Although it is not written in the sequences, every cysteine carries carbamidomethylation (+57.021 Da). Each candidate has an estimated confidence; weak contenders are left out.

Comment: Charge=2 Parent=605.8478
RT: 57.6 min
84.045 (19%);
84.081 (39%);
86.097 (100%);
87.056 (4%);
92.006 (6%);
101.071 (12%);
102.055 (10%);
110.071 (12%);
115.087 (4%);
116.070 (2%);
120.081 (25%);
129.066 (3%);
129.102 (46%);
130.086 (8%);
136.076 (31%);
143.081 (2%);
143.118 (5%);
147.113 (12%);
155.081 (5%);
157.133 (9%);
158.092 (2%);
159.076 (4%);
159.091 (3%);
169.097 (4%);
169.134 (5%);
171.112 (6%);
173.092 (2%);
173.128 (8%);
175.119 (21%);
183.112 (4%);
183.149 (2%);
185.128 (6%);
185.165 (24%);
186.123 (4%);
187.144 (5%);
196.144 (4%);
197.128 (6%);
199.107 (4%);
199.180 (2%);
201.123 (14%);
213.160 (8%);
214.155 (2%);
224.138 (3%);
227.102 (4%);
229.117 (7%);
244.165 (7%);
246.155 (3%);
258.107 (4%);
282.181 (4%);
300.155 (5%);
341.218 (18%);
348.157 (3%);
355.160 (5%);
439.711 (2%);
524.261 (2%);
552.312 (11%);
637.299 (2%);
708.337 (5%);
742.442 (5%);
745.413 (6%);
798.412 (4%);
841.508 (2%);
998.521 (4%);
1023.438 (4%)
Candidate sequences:
* LVSLM(ox)VPNPPK [99%]
Monoisotopic mass: 1209.6791 Da
Error: +1.6 ppm
Intensity explained: 48%
Backbone bonds with an ion: 6 of 10
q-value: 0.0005
Measured neutral mass: 1209.681 Da
Order not fixed by the main ion series: L1-V2, S3-L4, M5-V6, P7-N8
Assignments:
84.045 (19%) n/a;
84.081 (39%) immonium K-NH3;
86.097 (100%) immonium L/I;
87.056 (4%) immonium N;
92.006 (6%) n/a;
101.071 (12%) n/a;
102.055 (10%) n/a;
110.071 (12%) n/a;
115.087 (4%) n/a;
116.070 (2%) n/a;
120.081 (25%) n/a;
129.066 (3%) n/a;
129.102 (46%) y1-H2O;
130.086 (8%) y1-NH3;
136.076 (31%) n/a;
143.081 (2%) n/a;
143.118 (5%) n/a;
147.113 (12%) y1;
155.081 (5%) n/a;
157.133 (9%) n/a;
158.092 (2%) n/a;
159.076 (4%) n/a;
159.091 (3%) n/a;
169.097 (4%) n/a;
169.134 (5%) n/a;
171.112 (6%) n/a;
173.092 (2%) n/a;
173.128 (8%) n/a;
175.119 (21%) n/a;
183.112 (4%) n/a;
183.149 (2%) n/a;
185.128 (6%) n/a;
185.165 (24%) a2;
186.123 (4%) n/a;
187.144 (5%) n/a;
196.144 (4%) n/a;
197.128 (6%) n/a;
199.107 (4%) n/a;
199.180 (2%) n/a;
201.123 (14%) n/a;
213.160 (8%) b2;
214.155 (2%) n/a;
224.138 (3%) n/a;
227.102 (4%) n/a;
229.117 (7%) n/a;
244.165 (7%) y2;
246.155 (3%) n/a;
258.107 (4%) n/a;
282.181 (4%) b3-H2O;
300.155 (5%) n/a;
341.218 (18%) y3;
348.157 (3%) int(SLM(ox));
355.160 (5%) n/a;
439.711 (2%) n/a;
524.261 (2%) n/a;
552.312 (11%) y5;
637.299 (2%) n/a;
708.337 (5%) n/a;
742.442 (5%) n/a;
745.413 (6%) n/a;
798.412 (4%) y7;
841.508 (2%) n/a;
998.521 (4%) n/a;
1023.438 (4%) n/a

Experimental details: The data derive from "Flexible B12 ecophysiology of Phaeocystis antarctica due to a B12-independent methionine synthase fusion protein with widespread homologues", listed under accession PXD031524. The origin of the sample is Phaeocystis antarctica. The protease here was trypsin. Tandem mass spectra were obtained on Q Exactive.